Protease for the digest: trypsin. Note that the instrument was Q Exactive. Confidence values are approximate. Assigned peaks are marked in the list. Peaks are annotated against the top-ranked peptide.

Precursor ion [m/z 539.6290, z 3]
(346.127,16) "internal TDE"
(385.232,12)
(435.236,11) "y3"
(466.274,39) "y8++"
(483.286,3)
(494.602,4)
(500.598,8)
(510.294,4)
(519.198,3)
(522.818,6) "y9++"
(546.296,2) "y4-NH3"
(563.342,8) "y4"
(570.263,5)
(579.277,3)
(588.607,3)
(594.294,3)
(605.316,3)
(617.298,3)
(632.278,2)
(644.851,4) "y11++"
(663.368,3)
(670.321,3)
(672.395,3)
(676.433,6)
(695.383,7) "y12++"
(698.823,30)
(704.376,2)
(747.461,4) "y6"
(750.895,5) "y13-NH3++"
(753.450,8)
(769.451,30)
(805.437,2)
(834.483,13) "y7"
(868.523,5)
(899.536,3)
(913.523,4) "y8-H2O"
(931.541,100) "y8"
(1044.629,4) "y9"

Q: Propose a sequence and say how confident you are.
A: VQTDEIPSAIKPYR (0.99)

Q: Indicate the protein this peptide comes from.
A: Large ribosomal subunit protein uL10c (RPL10, Q9FY50), residues 124 to 137 (not unique: other genes encoding it, 1).

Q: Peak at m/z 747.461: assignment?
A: m/z 747.461 is identified as y6, representing the last 6 residues (AIKPYR), charge 1+.

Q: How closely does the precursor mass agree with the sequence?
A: Error +5.1 ppm vs. calculated m/z 539.6263.